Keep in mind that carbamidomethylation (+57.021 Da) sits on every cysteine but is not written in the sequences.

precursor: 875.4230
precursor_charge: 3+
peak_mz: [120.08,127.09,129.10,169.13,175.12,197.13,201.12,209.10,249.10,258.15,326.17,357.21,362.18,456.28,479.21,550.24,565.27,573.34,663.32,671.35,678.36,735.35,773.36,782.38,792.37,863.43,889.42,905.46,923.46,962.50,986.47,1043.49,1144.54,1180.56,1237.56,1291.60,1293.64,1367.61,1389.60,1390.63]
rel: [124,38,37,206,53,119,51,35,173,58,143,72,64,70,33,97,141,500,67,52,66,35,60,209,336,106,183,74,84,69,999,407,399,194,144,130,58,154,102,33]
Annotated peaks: 175.12 (y1 +R), 479.21 (y4 +SCG), 550.24 (y5 +A), 663.32 (y6 +I), 792.37 (y7 +E), 889.42 (y8 +P), 986.47 (y9 +P), 1043.49 (y10 +G), 1144.54 (y11 +T), 1291.60 (y12 +F), 209.10 (b2 +AH), 565.27 (b5 +ENI), 678.36 (b6 +I), 863.43 (b8 +NA), 962.50 (b9 +V), 782.38 (b15-H2O 2+), 120.08 (immonium F)
Top candidate: AHENIINAVDGAQFTGPPEIASCGR
How sure: confident
Chemical formula: C111H174N34O38S
Backbone bonds with an ion: 15 of 24
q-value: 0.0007
Protein match: Uncharacterized protein (Tb10.61.0160, Q387Q4)

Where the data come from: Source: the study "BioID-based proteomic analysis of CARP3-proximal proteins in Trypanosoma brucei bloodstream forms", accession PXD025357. The sample originates from Trypanosoma brucei. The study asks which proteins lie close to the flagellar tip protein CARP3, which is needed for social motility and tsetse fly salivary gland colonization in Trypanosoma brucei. Experimental condition: material: cells; time: bloodstream form. The peptides result from digestion with trypsin. MS used: Q Exactive. Fragments with a clear isotope pattern were recalculated as singly charged ions.